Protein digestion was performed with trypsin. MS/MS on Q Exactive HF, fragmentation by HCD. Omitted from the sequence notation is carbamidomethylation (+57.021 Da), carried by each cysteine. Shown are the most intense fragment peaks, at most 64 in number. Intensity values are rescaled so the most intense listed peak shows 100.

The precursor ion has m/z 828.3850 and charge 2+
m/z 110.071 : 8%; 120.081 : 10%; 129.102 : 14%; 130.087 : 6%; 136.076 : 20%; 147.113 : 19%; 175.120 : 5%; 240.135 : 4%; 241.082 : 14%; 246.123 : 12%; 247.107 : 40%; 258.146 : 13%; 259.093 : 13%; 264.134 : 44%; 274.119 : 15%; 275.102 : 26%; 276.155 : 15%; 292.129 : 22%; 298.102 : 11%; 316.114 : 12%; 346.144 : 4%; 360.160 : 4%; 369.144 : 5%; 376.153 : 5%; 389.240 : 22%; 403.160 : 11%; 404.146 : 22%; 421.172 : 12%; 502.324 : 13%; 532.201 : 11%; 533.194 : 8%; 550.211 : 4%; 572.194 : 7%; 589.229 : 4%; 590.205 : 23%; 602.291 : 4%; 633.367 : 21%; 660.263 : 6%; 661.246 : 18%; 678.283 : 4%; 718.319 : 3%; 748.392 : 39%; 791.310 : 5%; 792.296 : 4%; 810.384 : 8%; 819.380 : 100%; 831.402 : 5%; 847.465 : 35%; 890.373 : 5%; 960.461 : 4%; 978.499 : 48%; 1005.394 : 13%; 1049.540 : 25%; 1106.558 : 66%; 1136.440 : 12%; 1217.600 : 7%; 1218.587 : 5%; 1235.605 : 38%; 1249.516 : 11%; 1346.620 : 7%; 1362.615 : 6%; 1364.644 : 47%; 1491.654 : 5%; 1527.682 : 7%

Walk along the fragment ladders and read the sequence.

Precursor record: m/z 828.3850 | charge 2+ | neutral mass 1654.755 Da.

y-ion series, C-terminus onward, starting at 19.018 (water plus a proton):
y1 147.113: +128.095 = K
y2 276.155: +129.042 = E
y3 389.240: +113.085 = L/I
y4 502.324: +113.084 = L/I
y5 633.367: +131.043 = M
y6 748.392: +115.025 = D
y7 847.465: +99.073 = V
y8 978.499: +131.034 = M
y9 1049.540: +71.041 = A
y10 1106.558: +57.018 = G
y11 1235.605: +129.047 = E
y12 1364.644: +129.039 = E
Last y ion to whole peptide (MH+): 291.12 = a gap that fits Q + Y (order open)

The b-ion series, read from the N-terminus, with a start of 1.007 (one proton):
b2 292.129: +291.122 = a gap that fits Q + Y (order open)
b3 421.172: +129.043 = E
b4 550.211: +129.039 = E

These steps get as far as [gap 291.122]EEGAMVDMLLEK, leaving the gaps open. L stands for leucine or isoleucine, which have the same mass.

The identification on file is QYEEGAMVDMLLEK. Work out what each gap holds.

291.122 = QY (calculated 291.122)
The peptide's calculated mass is 1654.758 Da.

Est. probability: 99%
Marked peaks: 819.380 (parent-H2O++), 1106.558 (y10), 978.499 (y8), 1364.644 (y12), 264.134 (a2), 748.392 (y6), 1235.605 (y11), 847.465 (y7), 275.102 (b2-NH3), 1049.540 (y9), 590.205 (b5-NH3), 292.129 (b2), 404.146 (b3-NH3), 389.240 (y3), 633.367 (y5), 136.076 (imm Y), 147.113 (y1), 661.246 (b6-NH3), 274.119 (b2-H2O), 276.155 (y2), 129.102 (y1-H2O), 241.082 (EE-H2O internal), 259.093 (EE internal), 1005.394 (b9-H2O), 502.324 (y4), 258.146 (y2-H2O), 421.172 (b3), 316.114 (EEG internal), 1136.440 (b10-H2O), 1249.516 (b11-H2O), 298.102 (EEG-H2O internal), 403.160 (b3-H2O), 532.201 (b4-H2O), 1217.600 (y11-H2O), 130.087 (y1-NH3), 660.263 (b6-H2O), 1362.615 (b12-H2O), 1491.654 (b13-H2O), 890.373 (b8-H2O), 791.310 (b7-H2O), 360.160 (DML internal), 589.229 (b5-H2O), 550.211 (b4), 346.144 (MVD internal)